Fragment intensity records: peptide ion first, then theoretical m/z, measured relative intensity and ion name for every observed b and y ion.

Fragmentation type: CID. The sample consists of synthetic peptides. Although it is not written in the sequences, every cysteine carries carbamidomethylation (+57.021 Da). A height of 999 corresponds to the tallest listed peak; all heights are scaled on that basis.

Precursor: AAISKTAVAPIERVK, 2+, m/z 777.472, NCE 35
256.166 20 b3
343.198 90 b4
402.282 70 y3
471.293 120 b5
531.325 40 y4
542.330 60 y10++
572.340 170 b6
576.835 20 b12++
606.377 130 y11++
643.377 170 b7
644.409 60 y5
649.893 290 y12++
654.885 150 b13++
704.420 230 b14++
706.435 150 y13++
741.462 999 y6
742.446 629 b8
812.499 999 y7
813.483 589 b9
911.567 599 y8
982.604 579 y9
1023.620 30 b11
1083.652 939 y10
1152.662 60 b12
1211.747 70 y11
1298.779 80 y12

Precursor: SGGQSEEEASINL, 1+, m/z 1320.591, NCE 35
546.215 89 b6
675.258 133 b7
775.383 44 y7
804.301 222 b8
875.338 621 b9
904.426 22 y8
962.370 422 b10
991.458 44 y9
1075.454 999 b11
1119.516 22 y10
1176.538 67 y11
1189.497 644 b12

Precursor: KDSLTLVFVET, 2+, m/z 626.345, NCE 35
244.129 15 b2
249.108 108 y2
329.692 15 b6++
331.161 15 b3
348.177 61 y3
444.245 77 b4
452.761 31 b8++
495.245 538 y4
502.295 77 b9++
545.293 123 b5
566.816 338 b10++
594.313 277 y5
658.377 154 b6
707.397 77 y6
757.445 999 b7
808.445 123 y7
904.514 215 b8
921.529 123 y8
1003.582 461 b9
1008.561 15 y9
1123.588 31 y10
1132.625 108 b10

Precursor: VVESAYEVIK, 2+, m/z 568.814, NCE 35
199.144 250 b2
260.197 40 y2
328.187 90 b3
359.265 40 y3
415.219 50 b4
469.745 70 y8++
486.256 130 b5
488.308 80 y4
519.279 40 y9++
649.319 30 b6
651.371 310 y5
722.408 110 y6
778.362 20 b7
809.440 350 y7
877.430 40 b8
938.483 999 y8
990.514 80 b9
1037.551 30 y9

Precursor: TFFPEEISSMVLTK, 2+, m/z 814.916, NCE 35
249.123 70 b2
361.245 30 y3
396.192 130 b3
460.313 30 y4
591.353 20 y5
617.323 420 y11++
678.385 60 y6
690.858 999 y12++
751.330 50 b6
765.417 150 y7
864.414 60 b7
878.502 90 y8
951.446 20 b8
1007.544 60 y9
1136.587 40 y10
1169.518 10 b10
1233.640 759 y11
1268.587 40 b11
1380.708 140 y12
1381.671 90 b12